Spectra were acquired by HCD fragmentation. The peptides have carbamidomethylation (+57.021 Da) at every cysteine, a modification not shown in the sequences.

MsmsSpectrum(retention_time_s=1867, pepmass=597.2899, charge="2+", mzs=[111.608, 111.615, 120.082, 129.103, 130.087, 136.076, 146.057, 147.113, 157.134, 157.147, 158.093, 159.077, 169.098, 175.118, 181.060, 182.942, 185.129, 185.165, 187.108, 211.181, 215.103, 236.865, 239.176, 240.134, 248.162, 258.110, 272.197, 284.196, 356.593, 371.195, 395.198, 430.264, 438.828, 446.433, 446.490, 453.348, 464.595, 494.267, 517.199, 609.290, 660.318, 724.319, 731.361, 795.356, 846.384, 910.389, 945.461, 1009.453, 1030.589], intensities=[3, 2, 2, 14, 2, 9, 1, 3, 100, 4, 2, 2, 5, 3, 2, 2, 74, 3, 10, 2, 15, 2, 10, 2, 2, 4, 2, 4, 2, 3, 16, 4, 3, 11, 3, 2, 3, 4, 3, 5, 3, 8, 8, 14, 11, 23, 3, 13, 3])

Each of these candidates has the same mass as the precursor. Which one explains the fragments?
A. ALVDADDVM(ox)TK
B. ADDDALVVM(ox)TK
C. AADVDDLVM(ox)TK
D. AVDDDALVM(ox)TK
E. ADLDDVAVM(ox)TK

A
The b and y ions that match come to 11 for A, 4 for B, 5 for C, 4 for D and 4 for E.

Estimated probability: 0.99
Labelled peaks: 147.11 y1, 248.16 y2, 395.20 y3, 494.27 y4, 609.29 y5, 724.32 y6, 795.36 y7, 910.39 y8, 1009.45 y9, 185.13 b2, 284.20 b3, 129.10 y1-H2O, 130.09 y1-NH3, 430.26 y4-CH4SO, 660.32 y6-CH4SO, 731.36 y7-CH4SO, 846.38 y8-CH4SO, 945.46 y9-CH4SO, 157.13 a2, 187.11 int VD-CO, 215.10 int VD